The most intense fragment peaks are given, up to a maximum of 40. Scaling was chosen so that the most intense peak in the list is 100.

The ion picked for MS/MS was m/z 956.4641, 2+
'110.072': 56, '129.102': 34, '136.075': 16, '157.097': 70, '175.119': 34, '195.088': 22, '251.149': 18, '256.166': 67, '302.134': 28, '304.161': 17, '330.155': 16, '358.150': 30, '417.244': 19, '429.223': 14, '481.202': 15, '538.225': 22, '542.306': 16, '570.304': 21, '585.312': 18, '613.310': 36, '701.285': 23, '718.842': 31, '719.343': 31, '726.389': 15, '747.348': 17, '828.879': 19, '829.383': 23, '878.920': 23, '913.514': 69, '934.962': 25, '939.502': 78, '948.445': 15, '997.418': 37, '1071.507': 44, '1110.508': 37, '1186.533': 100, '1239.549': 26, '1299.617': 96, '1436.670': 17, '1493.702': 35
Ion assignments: y1 (175.119), y2 (304.161), y3 (417.244), y9 (1071.507), y10 (1186.533), y11 (1299.617), y12 (1436.670), y12++ (718.842), y13 (1493.702), y13++ (747.348), y14++ (828.879), b1 (157.097), b2 (256.166), b5 (613.310), b6 (726.389), a1 (129.102), a5 (585.312), int(GH) (195.088), int(HL) (251.149), int(YGH) (358.150), int(HLDD) (481.202), imm H (110.072), imm Y (136.075), y12++ isotope (719.343), y14++ isotope (829.383)
Candidates:
1. [+43.0058]-IVYGHLDDPANQEIER, highly likely, 90%
Formula: C82H126N24O29; Precursor mass error: +0.7 ppm; Cleavages seen: 10 of 15; Protein: Aconitate hydratase, mitochondrial (Aco2, Q99KI0); Residues: 69-84; Species: Mus musculus; Order not shown by the fragments: D8-E13

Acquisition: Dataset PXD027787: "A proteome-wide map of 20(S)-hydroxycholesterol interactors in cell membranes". This one is from Mus musculus. Conditions of this sample: strain: NIH3T3; material: cell lysate; extract: biotinylated 20(S)-hydroxycholesterol probe pulldown. Protein digestion was performed with trypsin. Fragmentation = HCD.